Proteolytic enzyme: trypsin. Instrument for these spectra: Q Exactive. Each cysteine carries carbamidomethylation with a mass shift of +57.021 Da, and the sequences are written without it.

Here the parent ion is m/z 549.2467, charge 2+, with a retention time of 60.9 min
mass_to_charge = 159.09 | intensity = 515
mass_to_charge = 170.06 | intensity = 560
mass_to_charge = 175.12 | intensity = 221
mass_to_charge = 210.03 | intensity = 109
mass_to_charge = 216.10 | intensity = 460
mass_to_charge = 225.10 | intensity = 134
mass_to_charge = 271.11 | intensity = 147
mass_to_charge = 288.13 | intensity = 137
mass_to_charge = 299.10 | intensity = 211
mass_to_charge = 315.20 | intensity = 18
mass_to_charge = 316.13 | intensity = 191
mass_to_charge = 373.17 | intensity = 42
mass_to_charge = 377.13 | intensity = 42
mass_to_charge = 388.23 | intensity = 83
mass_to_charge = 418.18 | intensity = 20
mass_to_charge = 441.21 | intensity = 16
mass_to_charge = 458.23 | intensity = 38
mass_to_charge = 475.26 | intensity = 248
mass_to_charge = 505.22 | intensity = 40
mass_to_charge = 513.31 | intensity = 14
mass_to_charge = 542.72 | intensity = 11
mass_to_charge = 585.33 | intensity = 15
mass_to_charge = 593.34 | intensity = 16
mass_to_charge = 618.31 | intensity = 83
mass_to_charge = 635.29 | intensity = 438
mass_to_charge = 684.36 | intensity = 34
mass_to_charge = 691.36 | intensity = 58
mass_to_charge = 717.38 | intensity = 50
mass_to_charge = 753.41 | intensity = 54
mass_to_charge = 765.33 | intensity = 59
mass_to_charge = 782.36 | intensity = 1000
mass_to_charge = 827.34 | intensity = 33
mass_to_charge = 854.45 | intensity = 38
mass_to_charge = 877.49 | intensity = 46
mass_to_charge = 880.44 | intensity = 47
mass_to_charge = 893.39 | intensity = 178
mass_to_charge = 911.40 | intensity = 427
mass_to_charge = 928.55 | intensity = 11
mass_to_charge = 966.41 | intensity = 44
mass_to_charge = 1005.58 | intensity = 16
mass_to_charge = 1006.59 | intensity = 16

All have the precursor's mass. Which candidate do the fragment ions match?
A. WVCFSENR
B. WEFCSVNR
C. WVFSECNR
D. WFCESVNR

Final answer: B, WEFCSVNR. b and y ions with a match: 2 for A, 7 for B, 2 for C and 4 for D.

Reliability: very strong
Peaks accounted for: imm W (159.09) | y1 (175.12) | a2 (288.13) | b2 (316.13) | y3 (388.23) | y4-NH3 (458.23) | y4 (475.26) | y5 (635.29) | y6-NH3 (765.33) | y6 (782.36) | y7-H2O (893.39) | y7 (911.40)